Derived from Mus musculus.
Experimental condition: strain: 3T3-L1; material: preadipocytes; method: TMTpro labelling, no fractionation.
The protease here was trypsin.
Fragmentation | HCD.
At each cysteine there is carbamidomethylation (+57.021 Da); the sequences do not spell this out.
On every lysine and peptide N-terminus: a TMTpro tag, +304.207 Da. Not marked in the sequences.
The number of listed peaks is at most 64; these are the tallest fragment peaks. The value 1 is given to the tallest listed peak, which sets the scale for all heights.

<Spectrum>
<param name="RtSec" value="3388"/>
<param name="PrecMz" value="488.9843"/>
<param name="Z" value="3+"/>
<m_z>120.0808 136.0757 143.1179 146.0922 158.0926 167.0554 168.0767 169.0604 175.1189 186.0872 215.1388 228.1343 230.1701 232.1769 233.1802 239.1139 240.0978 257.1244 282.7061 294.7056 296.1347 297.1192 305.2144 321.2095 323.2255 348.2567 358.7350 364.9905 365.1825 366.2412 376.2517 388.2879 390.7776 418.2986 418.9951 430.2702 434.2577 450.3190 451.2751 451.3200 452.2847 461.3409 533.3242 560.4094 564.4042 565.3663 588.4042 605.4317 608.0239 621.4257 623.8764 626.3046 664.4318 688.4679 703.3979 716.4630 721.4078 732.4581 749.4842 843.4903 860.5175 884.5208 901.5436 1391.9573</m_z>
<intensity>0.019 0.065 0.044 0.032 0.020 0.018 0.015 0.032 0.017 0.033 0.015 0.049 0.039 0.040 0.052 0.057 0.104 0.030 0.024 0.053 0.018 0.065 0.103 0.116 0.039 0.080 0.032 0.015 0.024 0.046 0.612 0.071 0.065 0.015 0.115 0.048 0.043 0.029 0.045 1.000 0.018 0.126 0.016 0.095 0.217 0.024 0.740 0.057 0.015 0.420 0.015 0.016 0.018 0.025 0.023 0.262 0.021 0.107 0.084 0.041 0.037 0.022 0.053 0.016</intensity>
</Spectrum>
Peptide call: ALVQQGLK
Confidence: 99%
Formula: C54[13C]14H119N13[15N]4O17
Precursor mass error: -0.7 ppm
Matched intensity: 71%
Bond coverage: 6 of 7
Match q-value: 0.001
Source protein: Dehydrogenase/reductase SDR family member 11 (Dhrs11, Q3U0B3)
Position in protein: 30-37
Species: Mus musculus
Precursor neutral mass: 1463.931 Da
Residues whose order the peaks leave open: L2-V3
Peak identities: {"internal QG-CO": 158.0926, "internal QG": 186.0872, "internal VQ": 228.1343, "internal QQ": 257.1244, "y2 2+": 282.7061, "tag ion": 305.2144, "a1": 348.2567, "b1": 376.2517, "y1": 451.3200, "a2": 461.3409, "a3": 560.4094, "y2": 564.4042, "b3": 588.4042, "y3": 621.4257, "a4": 688.4679, "b4": 716.4630, "y4-NH3": 732.4581, "y4": 749.4842, "y5-NH3": 860.5175, "b6-NH3": 884.5208, "b6": 901.5436}